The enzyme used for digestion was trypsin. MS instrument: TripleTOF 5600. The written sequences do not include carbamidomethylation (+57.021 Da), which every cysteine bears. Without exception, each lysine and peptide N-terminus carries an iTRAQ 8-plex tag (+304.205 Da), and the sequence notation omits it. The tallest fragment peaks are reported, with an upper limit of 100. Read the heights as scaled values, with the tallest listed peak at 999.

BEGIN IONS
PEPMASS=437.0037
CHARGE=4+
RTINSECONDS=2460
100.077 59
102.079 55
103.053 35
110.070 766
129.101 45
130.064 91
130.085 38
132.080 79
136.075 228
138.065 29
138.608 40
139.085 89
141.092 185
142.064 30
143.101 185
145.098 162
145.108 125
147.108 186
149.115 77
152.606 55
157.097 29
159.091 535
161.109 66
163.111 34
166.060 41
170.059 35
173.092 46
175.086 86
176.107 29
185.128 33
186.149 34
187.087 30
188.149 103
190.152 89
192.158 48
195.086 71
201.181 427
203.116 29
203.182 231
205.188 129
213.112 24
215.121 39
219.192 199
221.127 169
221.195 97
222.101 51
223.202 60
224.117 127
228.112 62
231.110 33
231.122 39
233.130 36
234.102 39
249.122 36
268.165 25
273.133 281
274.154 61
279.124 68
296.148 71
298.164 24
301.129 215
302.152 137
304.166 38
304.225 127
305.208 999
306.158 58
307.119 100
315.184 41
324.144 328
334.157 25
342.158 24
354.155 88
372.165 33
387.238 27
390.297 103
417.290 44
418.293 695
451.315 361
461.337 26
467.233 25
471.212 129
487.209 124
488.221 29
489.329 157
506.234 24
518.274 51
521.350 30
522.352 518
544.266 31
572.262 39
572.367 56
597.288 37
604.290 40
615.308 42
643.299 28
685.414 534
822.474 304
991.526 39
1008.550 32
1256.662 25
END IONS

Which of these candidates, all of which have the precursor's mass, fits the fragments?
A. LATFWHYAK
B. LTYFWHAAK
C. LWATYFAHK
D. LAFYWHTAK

A (LATFWHYAK). Count the b and y ions that match: 8 for A, 3 for B, 2 for C and 5 for D.

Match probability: 99%
Fragment annotation:
y1: 451.32
y2: 522.35
y3: 685.41
y4: 822.47
y5: 1008.55
y7: 1256.66
b1: 418.29
b2: 489.33
y5-NH3: 991.53
b3-H2O: 572.37
a1: 390.30
a2: 461.34
int. HYA: 372.17
int. FWH: 471.21
int. WHY: 487.21
int. ATFW: 506.23
int. TFWH: 572.26
immonium H: 110.07
immonium Y: 136.08
immonium W: 159.09
whole tag: 305.21